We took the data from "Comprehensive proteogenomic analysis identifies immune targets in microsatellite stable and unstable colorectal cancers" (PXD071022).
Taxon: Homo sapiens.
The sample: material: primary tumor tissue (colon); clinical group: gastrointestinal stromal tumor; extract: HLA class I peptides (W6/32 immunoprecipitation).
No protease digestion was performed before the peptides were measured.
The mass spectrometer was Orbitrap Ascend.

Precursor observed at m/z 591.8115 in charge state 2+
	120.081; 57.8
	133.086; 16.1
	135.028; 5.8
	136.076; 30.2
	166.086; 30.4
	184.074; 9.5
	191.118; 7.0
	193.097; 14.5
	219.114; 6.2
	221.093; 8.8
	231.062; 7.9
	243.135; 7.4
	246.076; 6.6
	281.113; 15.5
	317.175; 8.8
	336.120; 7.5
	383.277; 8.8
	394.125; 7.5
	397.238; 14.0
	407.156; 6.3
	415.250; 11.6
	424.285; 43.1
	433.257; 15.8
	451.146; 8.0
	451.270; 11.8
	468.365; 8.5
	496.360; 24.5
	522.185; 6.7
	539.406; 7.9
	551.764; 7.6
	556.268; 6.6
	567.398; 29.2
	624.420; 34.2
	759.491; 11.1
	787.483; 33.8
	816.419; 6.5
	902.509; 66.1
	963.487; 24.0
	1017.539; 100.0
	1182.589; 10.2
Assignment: RLLLAGYDDF
Est. probability: 0.99
Formula: C55H83N13O16
Theoretical neutral mass: 1181.6081 Da
Mass error: +0.3 ppm
Explained intensity: 70%
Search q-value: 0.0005
Fragment ions:
1017.539 b9
902.509 b8
120.081 imm F
624.420 b6
787.483 b7
166.086 y1
136.076 imm Y
567.398 b5
496.360 b4
281.113 y2
193.097 internal GY-CO
759.491 a7
221.093 internal GY
383.277 b3
468.365 a4
451.146 internal GYDD
231.062 internal DD
539.406 a5
336.120 internal GYD
394.125 internal YDD
407.156 internal AGYD